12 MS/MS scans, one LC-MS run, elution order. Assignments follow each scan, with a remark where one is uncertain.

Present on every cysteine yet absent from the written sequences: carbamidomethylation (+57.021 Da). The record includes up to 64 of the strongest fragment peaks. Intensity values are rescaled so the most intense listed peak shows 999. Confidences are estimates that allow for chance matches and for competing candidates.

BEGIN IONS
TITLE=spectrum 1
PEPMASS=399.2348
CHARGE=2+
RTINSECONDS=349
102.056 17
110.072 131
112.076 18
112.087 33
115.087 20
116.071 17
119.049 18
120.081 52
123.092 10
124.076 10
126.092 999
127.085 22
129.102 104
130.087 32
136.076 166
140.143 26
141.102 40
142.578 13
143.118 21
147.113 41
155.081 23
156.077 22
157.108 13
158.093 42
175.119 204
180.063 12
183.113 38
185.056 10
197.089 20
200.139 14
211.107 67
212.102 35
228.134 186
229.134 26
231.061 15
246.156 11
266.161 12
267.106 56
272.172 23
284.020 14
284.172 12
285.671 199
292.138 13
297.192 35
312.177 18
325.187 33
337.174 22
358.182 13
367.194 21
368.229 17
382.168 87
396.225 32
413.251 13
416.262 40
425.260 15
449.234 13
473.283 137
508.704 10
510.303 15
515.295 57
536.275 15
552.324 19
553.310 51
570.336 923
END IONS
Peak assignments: 175.119 [y1 +R] | 246.156 [y2 +A] | 416.262 [y4 +GL] | 473.283 [y5 +G] | 570.336 [y6 +P] | 285.671 [y6++] | 228.134 [b2 +GK(+42.01)] | 325.187 [b3 +P] | 312.177 [b7++] | 157.108 [y1-H2O] | 158.093 [y1-NH3] | 553.310 [y6-NH3] | 211.107 [b2-NH3] | 200.139 [a2] | 297.192 [a3] | 127.085 [int PG-CO] | 155.081 [int PG] | 212.102 [int PGG] | 396.225 [int PGGLA] | 112.087 [imm R-NH3] | 126.092 [imm K(ac)-NH3] | 143.118 [imm K(ac)]
Likeliest peptide: GK(+42.01)PGGLAR
Est. probability: 0.70

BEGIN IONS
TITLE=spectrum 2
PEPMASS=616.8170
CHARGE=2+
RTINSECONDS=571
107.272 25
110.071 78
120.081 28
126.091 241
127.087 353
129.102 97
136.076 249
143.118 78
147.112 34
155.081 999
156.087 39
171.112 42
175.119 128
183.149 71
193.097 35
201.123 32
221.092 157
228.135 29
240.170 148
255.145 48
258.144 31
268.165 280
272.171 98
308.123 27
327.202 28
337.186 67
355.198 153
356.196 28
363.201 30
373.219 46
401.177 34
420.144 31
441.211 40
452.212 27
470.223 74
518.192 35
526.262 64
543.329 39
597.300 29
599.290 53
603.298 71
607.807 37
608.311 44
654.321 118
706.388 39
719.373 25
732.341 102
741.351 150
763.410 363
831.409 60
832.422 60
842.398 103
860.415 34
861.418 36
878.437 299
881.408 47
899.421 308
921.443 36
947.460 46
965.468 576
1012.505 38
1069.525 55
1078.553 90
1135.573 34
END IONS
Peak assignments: no ion series assigned
Likeliest peptide: not identified

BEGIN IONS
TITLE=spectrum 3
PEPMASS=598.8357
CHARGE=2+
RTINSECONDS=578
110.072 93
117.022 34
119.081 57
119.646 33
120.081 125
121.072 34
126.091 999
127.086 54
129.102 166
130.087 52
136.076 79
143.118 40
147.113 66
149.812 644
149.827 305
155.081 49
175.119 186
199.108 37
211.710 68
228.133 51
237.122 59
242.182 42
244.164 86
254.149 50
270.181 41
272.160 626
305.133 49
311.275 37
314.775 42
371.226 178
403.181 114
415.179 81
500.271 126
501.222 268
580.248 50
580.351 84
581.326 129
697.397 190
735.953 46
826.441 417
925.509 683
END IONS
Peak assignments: 175.119 [y1 +R] | 697.397 [y6] | 826.441 [y7 +E] | 925.509 [y8 +V] | 272.160 [b2 +TK(+42.01)] | 371.226 [b3 +V] | 500.271 [b4 +E] | 254.149 [b2-H2O] | 581.326 [b5-H2O] | 244.164 [a2] | 270.181 [int K(+42.01)V] | 126.091 [imm K(ac)-NH3] | 143.118 [imm K(ac)]
Likeliest peptide: TK(+42.01)VEVPPQTR
Est. probability: 0.75

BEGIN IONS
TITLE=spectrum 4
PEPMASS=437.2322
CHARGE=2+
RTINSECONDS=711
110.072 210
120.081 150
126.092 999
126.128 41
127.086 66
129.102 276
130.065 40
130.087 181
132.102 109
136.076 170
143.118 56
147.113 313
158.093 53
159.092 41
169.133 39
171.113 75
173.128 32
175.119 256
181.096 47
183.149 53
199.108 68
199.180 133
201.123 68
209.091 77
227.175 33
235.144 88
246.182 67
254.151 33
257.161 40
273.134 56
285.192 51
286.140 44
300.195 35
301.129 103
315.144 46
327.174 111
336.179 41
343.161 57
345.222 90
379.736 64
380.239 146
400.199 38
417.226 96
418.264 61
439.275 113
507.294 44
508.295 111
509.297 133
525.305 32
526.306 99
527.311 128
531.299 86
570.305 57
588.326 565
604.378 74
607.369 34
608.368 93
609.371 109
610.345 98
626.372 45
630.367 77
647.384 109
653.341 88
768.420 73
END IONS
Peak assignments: 175.119 [y1 +R] | 345.222 [y3 +AV] | 531.299 [y4 +W] | 588.326 [y5 +G] | 286.140 [b2 +DK(+42.01)] | 343.161 [b3 +G] | 158.093 [y1-NH3] | 257.161 [y2-NH3] | 126.092 [imm K(ac)-NH3] | 143.118 [imm K(ac)] | 159.092 [imm W]
Likeliest peptide: DK(+42.01)GWAVR
Est. probability: 0.65

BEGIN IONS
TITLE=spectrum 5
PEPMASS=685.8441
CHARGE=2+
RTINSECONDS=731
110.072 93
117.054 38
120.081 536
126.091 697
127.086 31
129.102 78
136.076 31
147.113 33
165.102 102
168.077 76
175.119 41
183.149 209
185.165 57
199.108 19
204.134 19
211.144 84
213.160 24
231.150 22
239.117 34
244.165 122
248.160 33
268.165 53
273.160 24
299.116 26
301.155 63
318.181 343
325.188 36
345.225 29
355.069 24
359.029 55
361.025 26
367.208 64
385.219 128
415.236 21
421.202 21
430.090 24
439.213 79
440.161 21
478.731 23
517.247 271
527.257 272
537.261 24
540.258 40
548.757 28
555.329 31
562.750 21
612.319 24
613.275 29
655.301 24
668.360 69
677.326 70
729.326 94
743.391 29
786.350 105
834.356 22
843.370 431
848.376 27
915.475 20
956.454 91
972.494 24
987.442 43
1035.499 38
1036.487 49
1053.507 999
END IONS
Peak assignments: 175.119 [y1 +R] | 517.247 [y6] | 729.326 [y8 +PD] | 786.350 [y9 +G] | 843.370 [y10 +G] | 956.454 [y11 +L] | 478.731 [y11++] | 1053.507 [y12 +P] | 527.257 [y12++] | 318.181 [b2 +FK(+42.01)] | 415.236 [b3 +P] | 1035.499 [y12-H2O] | 1036.487 [y12-NH3] | 301.155 [b2-NH3] | 677.326 [parent-NH3++] | 183.149 [int PL-CO] | 211.144 [int PL] | 268.165 [int K(+42.01)P] | 325.188 [int PLGG] | 120.081 [imm F] | 126.091 [imm K(ac)-NH3]
Likeliest peptide: FK(+42.01)PLGGPDGGNGGR
Est. probability: 0.99
PTMs: acetylation on K2
Precursor mass error: -0.2 ppm
Share of listed intensity explained: 72%
Bond coverage: 7 of 13
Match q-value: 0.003
Protein match: GTPase Obg (obg, P95722)
Protein positions: 29-42
Species: Streptomyces coelicolor
Order taken from the database: F1-K2, P7-D8, G9-G13

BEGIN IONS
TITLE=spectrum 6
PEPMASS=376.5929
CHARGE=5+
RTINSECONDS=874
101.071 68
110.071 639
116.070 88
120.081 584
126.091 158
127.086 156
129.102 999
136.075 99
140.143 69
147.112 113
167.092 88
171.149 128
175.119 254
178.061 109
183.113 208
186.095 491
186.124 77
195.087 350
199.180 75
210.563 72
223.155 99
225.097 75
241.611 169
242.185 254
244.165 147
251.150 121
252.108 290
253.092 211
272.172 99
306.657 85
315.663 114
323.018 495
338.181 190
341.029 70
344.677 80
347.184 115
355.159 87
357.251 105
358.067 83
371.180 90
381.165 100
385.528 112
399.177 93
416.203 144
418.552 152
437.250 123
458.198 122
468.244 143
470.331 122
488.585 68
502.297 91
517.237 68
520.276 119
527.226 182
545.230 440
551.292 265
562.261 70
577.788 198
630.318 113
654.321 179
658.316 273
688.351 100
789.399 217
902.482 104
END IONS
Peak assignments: no ion series assigned
Likeliest peptide: not identified

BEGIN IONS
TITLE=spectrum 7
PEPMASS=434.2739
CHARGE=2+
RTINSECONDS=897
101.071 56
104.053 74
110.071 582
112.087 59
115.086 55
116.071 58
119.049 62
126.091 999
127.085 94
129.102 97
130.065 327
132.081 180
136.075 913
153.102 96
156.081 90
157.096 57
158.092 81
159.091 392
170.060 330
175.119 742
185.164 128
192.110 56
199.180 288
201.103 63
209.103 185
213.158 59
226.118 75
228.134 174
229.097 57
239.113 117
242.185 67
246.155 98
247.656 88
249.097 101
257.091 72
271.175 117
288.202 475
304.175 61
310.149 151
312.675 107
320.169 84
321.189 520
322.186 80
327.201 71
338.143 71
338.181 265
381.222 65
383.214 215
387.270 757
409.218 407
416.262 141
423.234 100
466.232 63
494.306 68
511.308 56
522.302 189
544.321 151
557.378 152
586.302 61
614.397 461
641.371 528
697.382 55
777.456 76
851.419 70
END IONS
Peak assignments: 175.119 [y1 +R] | 416.262 [y3 +LQ] | 544.321 [y4 +Q] | 641.371 [y5 +P] | 321.189 [y5++] | 158.092 [y1-NH3] | 312.675 [y5-NH3++] | 199.180 [a2] | 101.071 [imm Q] | 112.087 [imm R-NH3]
Likeliest peptide: LLPQLQR
Est. probability: 0.75

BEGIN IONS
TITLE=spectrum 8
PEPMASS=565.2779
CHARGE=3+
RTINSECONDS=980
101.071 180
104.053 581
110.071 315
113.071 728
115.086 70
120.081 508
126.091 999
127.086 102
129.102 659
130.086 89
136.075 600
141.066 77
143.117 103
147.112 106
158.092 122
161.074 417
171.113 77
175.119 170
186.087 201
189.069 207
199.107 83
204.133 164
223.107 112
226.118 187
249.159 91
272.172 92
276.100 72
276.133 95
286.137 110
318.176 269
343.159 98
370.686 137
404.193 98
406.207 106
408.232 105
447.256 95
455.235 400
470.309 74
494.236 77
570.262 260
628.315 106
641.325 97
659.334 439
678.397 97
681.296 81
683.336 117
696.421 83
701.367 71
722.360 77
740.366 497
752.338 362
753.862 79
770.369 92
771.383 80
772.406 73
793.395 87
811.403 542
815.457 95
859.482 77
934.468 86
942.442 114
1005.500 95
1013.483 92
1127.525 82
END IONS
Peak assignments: 147.112 [y1 +K] | 204.133 [y2 +G] | 447.256 [y4 +KD] | 659.334 [y6 +PD] | 934.468 [y8 +FQ] | 1005.500 [y9 +A] | 286.137 [b2 +DK(+42.01)] | 343.159 [b3 +G] | 129.102 [y1-H2O] | 130.086 [y1-NH3] | 641.325 [y6-H2O] | 770.369 [y7-NH3] | 101.071 [imm Q] | 120.081 [imm F] | 126.091 [imm K(ac)-NH3] | 143.117 [imm K(ac)]
Likeliest peptide: DK(+42.01)GAGAFAFQPDKDGK
Est. probability: 0.95
PTMs: acetylation on K2
Precursor mass error: +0.7 ppm
Share of listed intensity explained: 31%
Bond coverage: 8 of 15
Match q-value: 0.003
Protein match: Secreted protein (SCO2321, Q9KXJ9)
Protein positions: 197-212
Species: Streptomyces coelicolor
Order taken from the database: D1-K2, A4-F7, F9-Q10, P11-D12, K13-D14

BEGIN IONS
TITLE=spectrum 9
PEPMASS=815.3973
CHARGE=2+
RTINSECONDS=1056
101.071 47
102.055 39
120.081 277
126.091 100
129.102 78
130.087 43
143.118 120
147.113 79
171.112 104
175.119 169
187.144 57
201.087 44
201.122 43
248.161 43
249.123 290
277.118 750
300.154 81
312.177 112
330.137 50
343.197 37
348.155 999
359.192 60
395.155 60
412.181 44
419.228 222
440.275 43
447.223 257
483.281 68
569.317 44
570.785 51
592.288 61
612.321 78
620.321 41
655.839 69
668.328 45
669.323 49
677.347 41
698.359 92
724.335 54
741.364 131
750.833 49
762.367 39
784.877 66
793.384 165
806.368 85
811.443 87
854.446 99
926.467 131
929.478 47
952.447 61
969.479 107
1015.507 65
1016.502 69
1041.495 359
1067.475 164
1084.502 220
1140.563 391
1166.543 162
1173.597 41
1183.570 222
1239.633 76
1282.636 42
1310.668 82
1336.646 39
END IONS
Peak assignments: no ion series assigned
Likeliest peptide: no reliable match

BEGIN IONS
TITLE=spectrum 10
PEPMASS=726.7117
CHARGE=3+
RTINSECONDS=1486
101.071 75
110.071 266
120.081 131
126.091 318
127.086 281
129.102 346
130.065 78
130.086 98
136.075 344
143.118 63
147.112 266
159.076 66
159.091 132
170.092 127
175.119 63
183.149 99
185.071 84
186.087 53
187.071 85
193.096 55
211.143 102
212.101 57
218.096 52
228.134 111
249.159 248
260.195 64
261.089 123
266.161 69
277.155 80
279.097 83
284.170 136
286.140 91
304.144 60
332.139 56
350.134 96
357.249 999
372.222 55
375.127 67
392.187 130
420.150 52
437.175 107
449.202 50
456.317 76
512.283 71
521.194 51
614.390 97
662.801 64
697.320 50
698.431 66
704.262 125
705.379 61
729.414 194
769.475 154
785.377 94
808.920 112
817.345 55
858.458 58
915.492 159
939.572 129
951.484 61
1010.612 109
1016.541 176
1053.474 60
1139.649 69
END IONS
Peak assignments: 147.112 [y1 +K] | 372.222 [y4 +PGA] | 698.431 [y7 +AVR] | 769.475 [y8 +A] | 939.572 [y10 +GI] | 1010.612 [y11 +A] | 1139.649 [y12 +E] | 808.920 [y16++] | 858.458 [y17++ +V] | 951.484 [y19++ +DA] | 277.155 [b2 +IY] | 392.187 [b3 +D] | 129.102 [y1-H2O] | 130.086 [y1-NH3] | 249.159 [a2] | 286.140 [int DAV] | 350.134 [int YDA] | 449.202 [int YDAV] | 101.071 [imm Q] | 136.075 [imm Y]
Likeliest peptide: IYDAVYDAQEAGIAAVRPGAK
Est. probability: 0.99
PTMs: none
Precursor mass error: +0.7 ppm
Share of listed intensity explained: 33%
Bond coverage: 11 of 20
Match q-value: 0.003
Protein match: Xaa-Pro aminopeptidase 1 (pepPI, P0A3Z1)
Protein positions: 338-358
Species: Streptomyces coelicolor
Order taken from the database: I1-Y2, Y6-Q9, G12-I13, A15-R17, P18-A20

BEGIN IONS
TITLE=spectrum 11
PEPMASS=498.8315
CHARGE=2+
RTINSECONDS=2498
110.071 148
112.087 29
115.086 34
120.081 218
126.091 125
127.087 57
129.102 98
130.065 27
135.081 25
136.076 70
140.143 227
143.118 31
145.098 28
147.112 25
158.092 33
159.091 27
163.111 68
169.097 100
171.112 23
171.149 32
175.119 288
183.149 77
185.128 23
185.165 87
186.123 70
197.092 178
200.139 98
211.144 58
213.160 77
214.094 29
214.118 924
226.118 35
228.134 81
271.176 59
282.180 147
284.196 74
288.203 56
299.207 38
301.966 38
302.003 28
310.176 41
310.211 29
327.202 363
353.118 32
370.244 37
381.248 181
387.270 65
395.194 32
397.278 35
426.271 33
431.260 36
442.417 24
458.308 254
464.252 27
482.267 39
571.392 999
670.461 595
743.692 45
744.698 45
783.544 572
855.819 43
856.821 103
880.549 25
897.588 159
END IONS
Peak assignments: 175.119 [y1 +R] | 288.203 [y2 +L] | 387.270 [y3 +V] | 458.308 [y4 +A] | 571.392 [y5 +L] | 670.461 [y6 +V] | 783.544 [y7 +L] | 897.588 [y8 +N] | 214.118 [b2 +VN] | 327.202 [b3 +L] | 426.271 [b4 +V] | 158.092 [y1-NH3] | 271.176 [y2-NH3] | 370.244 [y3-NH3] | 197.092 [b2-NH3] | 310.176 [b3-NH3] | 186.123 [a2] | 299.207 [a3] | 143.118 [int AV-CO] | 171.112 [int AV] | 185.128 [int LA] | 185.165 [int LV-CO] | 200.139 [int NL-CO] | 213.160 [int LV] | 228.134 [int NL] | 284.196 [int VLA] | 397.278 [int LVLA] | 112.087 [imm R-NH3]
Likeliest peptide: VNLVLAVLR
Est. probability: 0.99
PTMs: none
Precursor mass error: -0.7 ppm
Share of listed intensity explained: 69%
Bond coverage: 8 of 8
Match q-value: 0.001
Protein match: Cobalamin biosynthesis protein (cobN, Q9RJ19)
Protein positions: 664-672
Species: Streptomyces coelicolor
Order taken from the database: none

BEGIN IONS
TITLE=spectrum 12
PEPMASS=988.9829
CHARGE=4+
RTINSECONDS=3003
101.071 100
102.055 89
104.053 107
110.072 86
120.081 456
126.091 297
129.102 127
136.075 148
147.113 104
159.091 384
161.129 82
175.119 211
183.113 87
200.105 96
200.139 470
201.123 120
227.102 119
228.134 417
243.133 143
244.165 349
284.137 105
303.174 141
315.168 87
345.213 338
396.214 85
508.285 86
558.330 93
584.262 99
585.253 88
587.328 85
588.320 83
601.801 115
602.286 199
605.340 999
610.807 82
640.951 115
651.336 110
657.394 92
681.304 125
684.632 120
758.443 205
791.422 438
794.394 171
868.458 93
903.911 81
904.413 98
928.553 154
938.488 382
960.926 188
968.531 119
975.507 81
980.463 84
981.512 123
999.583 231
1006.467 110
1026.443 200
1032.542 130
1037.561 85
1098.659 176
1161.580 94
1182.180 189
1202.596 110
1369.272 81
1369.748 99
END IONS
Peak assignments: 175.119 [y1 +R] | 508.285 [y3 +YK(+42.01)] | 605.340 [y4 +P] | 303.174 [y4++] | 791.422 [y5 +W] | 396.214 [y5++] | 938.488 [y6 +F] | 1037.561 [y7 +V] | 681.304 [b6] | 794.394 [b7 +L] | 1006.467 [b9 +PD] | 587.328 [y4-H2O] | 588.320 [y4-NH3] | 1202.596 [b11-H2O] | 101.071 [imm Q] | 102.055 [imm E] | 110.072 [imm H] | 120.081 [imm F] | 126.091 [imm K(ac)-NH3] | 136.075 [imm Y] | 159.091 [imm W]
Likeliest peptide: IPEPDELPDLTVQFAQGPNHTLDDGSEVFWPYK(+42.01)R
Est. probability: 0.90
PTMs: acetylation on K33
Precursor mass error: +1.8 ppm
Share of listed intensity explained: 43%
Bond coverage: 9 of 33
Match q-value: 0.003
Order taken from the database: I1-E6, P8-D9, L10-E27, Y32-K33

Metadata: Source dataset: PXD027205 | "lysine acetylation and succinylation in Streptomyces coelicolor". The material is from Streptomyces coelicolor. Recorded for this sample: strain: M145; material: mycelium cells; medium: TSB with 50 mM glucose; time: log phase, 2 days. The sample was digested using trypsin. Setup: Q Exactive HF-X, HCD.